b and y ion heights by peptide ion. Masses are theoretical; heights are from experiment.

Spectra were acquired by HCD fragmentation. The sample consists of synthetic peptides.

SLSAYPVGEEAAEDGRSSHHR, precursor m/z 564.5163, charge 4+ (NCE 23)
578.603 = 100 (y16^3)
867.401 = 53 (y16^2)
632.958 = 51 (y17^3)
769.341 = 27 (y14^2)
201.123 = 21 (b2)
685.647 = 21 (y19^3)
576.269 = 12 (y10^2)
611.787 = 12 (y11^2)
676.309 = 12 (y12^2)
513.229 = 5 (y14^3)
540.750 = 5 (y9^2)
818.875 = 5 (y15^2)
948.933 = 5 (y17^2)
288.155 = 4 (b3)
522.256 = 4 (b5)
740.830 = 4 (y13^2)
418.715 = 3 (y7^2)
619.309 = 3 (b6)
359.193 = 2 (b4)
476.229 = 2 (y8^2)
656.637 = 2 (y18^3)
451.208 = 1 (y12^3)
546.252 = 1 (y15^3)
718.377 = 1 (b7)

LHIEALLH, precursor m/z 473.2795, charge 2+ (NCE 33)
156.077 = 100 (y1)
251.150 = 38 (b2)
416.737 = 19 (y7^2)
564.314 = 17 (b5)
269.161 = 14 (y2)
677.398 = 11 (b6)
695.409 = 9 (y6)
582.325 = 6 (y5)
364.234 = 5 (b3)
453.282 = 5 (y4)
493.277 = 5 (b4)
382.245 = 3 (y3)

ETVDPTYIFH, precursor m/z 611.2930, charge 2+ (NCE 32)
777.393 = 100 (y6)
303.145 = 72 (y2)
156.077 = 56 (y1)
389.200 = 48 (y6^2)
892.420 = 33 (y7)
579.293 = 28 (y4)
416.229 = 25 (y3)
231.098 = 24 (b2)
680.340 = 23 (y5)
991.488 = 13 (y8)
446.714 = 5 (y7^2)
445.193 = 2 (b4)

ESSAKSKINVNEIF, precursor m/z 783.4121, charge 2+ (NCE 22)
700.873 = 100 (b13^2)
644.331 = 45 (b12^2)
1044.568 = 7 (b10)
279.170 = 6 (y2)
831.457 = 6 (b8)
718.891 = 5 (y13^2)
1063.578 = 5 (y9)
522.256 = 4 (y4)
579.809 = 4 (b11^2)
675.375 = 4 (y12^2)
718.373 = 4 (b7)
375.151 = 3 (b4)
621.324 = 3 (y5)
735.367 = 3 (y6)
166.086 = 2 (y1)
217.082 = 2 (b2)
503.246 = 2 (b5)
590.278 = 2 (b6)
631.859 = 2 (y11^2)
848.451 = 2 (y7)
945.500 = 2 (b9)
1158.611 = 2 (b11)
1191.673 = 2 (y10)
1287.654 = 2 (b12)
408.213 = 1 (y3)

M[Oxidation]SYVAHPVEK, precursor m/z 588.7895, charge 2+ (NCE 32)
472.277 = 100 (y4)
680.373 = 57 (y6)
235.075 = 49 (b2)
779.441 = 47 (y7)
942.504 = 38 (y8)
398.138 = 35 (b3)
609.336 = 25 (y5)
1029.536 = 19 (y9)
276.155 = 18 (y2)
147.113 = 12 (y1)
705.302 = 11 (b6)
471.756 = 7 (y8^2)
497.206 = 6 (b4)
568.244 = 6 (b5)
375.224 = 5 (y3)
390.224 = 4 (y7^2)
515.272 = 4 (y9^2)
901.424 = 4 (b8)
340.690 = 2 (y6^2)
451.215 = 2 (b8^2)
802.355 = 2 (b7)

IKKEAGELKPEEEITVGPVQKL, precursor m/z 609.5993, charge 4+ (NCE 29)
641.398 = 100 (y6)
741.396 = 95 (b13^2)
584.377 = 52 (y5)
797.938 = 48 (b14^2)
848.462 = 48 (b15^2)
292.692 = 36 (y5^2)
740.466 = 32 (y7)
321.203 = 24 (y6^2)
841.514 = 24 (y8)
494.600 = 23 (b13^3)
565.977 = 22 (b15^3)
132.102 = 18 (y1)
260.197 = 18 (y2)
783.940 = 13 (y14^2)
676.875 = 12 (b12^2)
388.255 = 11 (y3)
242.186 = 10 (b2)
756.425 = 10 (b7)
487.324 = 9 (y4)
532.294 = 9 (b14^3)
370.737 = 8 (y7^2)
897.996 = 8 (b16^2)
926.507 = 8 (b17^2)
522.963 = 7 (y14^3)
869.509 = 7 (b8)
421.261 = 5 (y8^2)
997.604 = 5 (b9)
499.324 = 4 (b4)
612.353 = 4 (b11^2)
451.586 = 3 (b12^3)
570.361 = 3 (b5)
618.007 = 3 (b17^3)
933.515 = 3 (y17^2)

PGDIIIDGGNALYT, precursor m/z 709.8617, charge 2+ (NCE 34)
383.193 = 100 (b4)
496.277 = 86 (b5)
270.108 = 84 (b3)
283.129 = 75 (y2)
1023.511 = 53 (b11)
609.361 = 44 (b6)
724.388 = 39 (b7)
120.066 = 35 (y1)
952.473 = 29 (b10)
1136.595 = 12 (b12)
155.081 = 5 (b2)

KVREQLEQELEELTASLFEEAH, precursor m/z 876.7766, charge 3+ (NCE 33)
570.804 = 100 (b9^2)
156.077 = 90 (y1)
756.389 = 76 (b12^2)
691.867 = 68 (b11^2)
627.346 = 58 (b10^2)
1004.468 = 57 (y9)
832.384 = 54 (y7)
632.267 = 51 (y5)
227.114 = 48 (y2)
903.421 = 45 (y8)
883.500 = 35 (b7)
506.283 = 31 (b8^2)
485.199 = 29 (y4)
356.156 = 28 (y3)
745.352 = 23 (y6)
1140.601 = 23 (b9)
812.931 = 22 (b13^2)
1117.552 = 19 (y10)
754.457 = 17 (b6)
1011.558 = 14 (b8)
442.253 = 13 (b7^2)
641.373 = 13 (b5)
1246.595 = 11 (y11)
863.455 = 10 (b14^2)
1253.685 = 8 (b10)
898.973 = 6 (b15^2)
384.272 = 5 (b3)
513.314 = 5 (b4)
1375.638 = 5 (y12)
1382.727 = 5 (b11)
377.732 = 3 (b6^2)
942.489 = 3 (b16^2)
373.179 = 2 (y6^2)
873.415 = 2 (y15^2)
228.171 = 1 (b2)
321.190 = 1 (b5^2)

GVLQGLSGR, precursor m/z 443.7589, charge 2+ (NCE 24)
489.278 = 100 (y5)
617.337 = 60 (y6)
365.714 = 42 (y7^2)
730.421 = 35 (y7)
270.181 = 19 (b3)
157.097 = 15 (b2)
319.172 = 15 (y3)
309.172 = 11 (y6^2)
432.257 = 9 (y4)
232.140 = 5 (y2)
398.240 = 3 (b4)
455.261 = 1 (b5)

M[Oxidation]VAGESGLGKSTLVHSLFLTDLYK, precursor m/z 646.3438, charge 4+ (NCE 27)
779.421 = 100 (y22^3)
755.742 = 33 (y21^3)
247.111 = 26 (b2)
618.835 = 16 (y10^2)
899.487 = 14 (y7)
318.148 = 12 (b3)
1099.603 = 12 (y9)
147.113 = 11 (y1)
693.721 = 10 (y19^3)
911.509 = 10 (y16^2)
639.335 = 8 (y5)
812.444 = 8 (y23^3)
1012.571 = 8 (y8)
423.260 = 7 (y3)
310.176 = 5 (y2)
524.268 = 5 (b16^3)
664.710 = 5 (y18^3)
752.419 = 5 (y6)
818.951 = 5 (y14^2)
495.257 = 4 (b15^3)
1033.498 = 4 (b11)
608.008 = 3 (y16^3)
720.705 = 3 (b21^3)
736.735 = 3 (y20^3)
1040.078 = 3 (y19^2)
1080.554 = 3 (b21^2)
1236.662 = 3 (y10)
538.287 = 1 (y4)
624.319 = 1 (b13^2)
673.853 = 1 (b14^2)
915.975 = 1 (b18^2)

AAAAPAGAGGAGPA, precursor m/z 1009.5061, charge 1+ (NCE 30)
725.358 = 100 (y10)
510.267 = 21 (b7)
695.347 = 20 (b10)
766.384 = 18 (b11)
581.304 = 17 (b8)
557.268 = 16 (y8)
796.395 = 15 (y11)
187.108 = 14 (y2)
429.209 = 13 (y6)
823.406 = 13 (b12)
244.129 = 11 (y3)
214.119 = 9 (b3)
285.156 = 9 (b4)
638.326 = 9 (b9)
382.208 = 7 (b5)
500.246 = 7 (y7)
453.246 = 5 (b6)
315.166 = 4 (y4)
372.188 = 3 (y5)
628.305 = 2 (y9)
867.432 = 2 (y12)
920.458 = 2 (b13)

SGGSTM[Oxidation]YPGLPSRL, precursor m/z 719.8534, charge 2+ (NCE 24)
739.446 = 100 (y7)
472.288 = 99 (y4)
967.419 = 25 (b10)
902.509 = 23 (y8)
700.261 = 22 (b7)
1049.545 = 9 (y9)
537.197 = 7 (b6)
642.393 = 7 (y6)
575.800 = 5 (y10^2)
585.372 = 4 (y5)
654.306 = 4 (b13^2)
1150.593 = 4 (y10)
289.114 = 3 (b4)
375.235 = 3 (y3)
390.162 = 3 (b5)
647.827 = 3 (y12^2)
202.082 = 2 (b3)
288.203 = 2 (y2)
619.316 = 2 (y11^2)
676.337 = 2 (y13^2)
797.313 = 2 (b8)
854.335 = 2 (b9)
145.061 = 1 (b2)
525.276 = 1 (y9^2)